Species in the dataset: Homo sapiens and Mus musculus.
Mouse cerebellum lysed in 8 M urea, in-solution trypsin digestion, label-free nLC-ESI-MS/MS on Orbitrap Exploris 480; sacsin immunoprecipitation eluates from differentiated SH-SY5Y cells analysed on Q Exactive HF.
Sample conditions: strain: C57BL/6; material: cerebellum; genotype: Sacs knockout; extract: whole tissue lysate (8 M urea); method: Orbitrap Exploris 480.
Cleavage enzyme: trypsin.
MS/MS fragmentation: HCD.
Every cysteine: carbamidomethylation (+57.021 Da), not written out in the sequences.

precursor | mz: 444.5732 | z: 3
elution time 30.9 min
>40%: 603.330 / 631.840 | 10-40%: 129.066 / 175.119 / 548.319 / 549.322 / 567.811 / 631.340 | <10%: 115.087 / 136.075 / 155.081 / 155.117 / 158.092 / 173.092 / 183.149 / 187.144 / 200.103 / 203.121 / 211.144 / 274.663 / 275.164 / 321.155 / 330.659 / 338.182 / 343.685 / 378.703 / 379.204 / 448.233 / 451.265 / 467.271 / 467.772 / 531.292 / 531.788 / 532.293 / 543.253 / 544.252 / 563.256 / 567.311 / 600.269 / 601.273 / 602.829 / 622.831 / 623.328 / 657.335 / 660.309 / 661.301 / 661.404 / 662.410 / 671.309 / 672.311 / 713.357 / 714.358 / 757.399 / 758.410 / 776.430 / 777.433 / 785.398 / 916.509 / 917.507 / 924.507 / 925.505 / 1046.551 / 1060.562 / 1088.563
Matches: {"AGAAERDLPLYR": "confident, 99%"}
Modified residues: none; Formula: C58H94N18O18; Calculated mass: 1330.6993 Da; Precursor mass error: -1.2 ppm; Intensity explained: 21%; Backbone bonds with an ion: 9 of 11; Source protein: Gamma-enolase (Eno2, P17183); Taxon: Mus musculus; Neutral mass: 1330.698 Da
Interpreted peaks: y1 at 175.119 | y2 at 338.182 | y3 at 451.265 | y4 at 548.319 | y4++ at 274.663 | y5 at 661.404 | y6 at 776.430 | y8++ at 531.292 | b2 at 129.066 | b3 at 200.103 | b7 at 671.309 | y1-NH3 at 158.092 | y2-NH3 at 321.155 | immonium Y at 136.075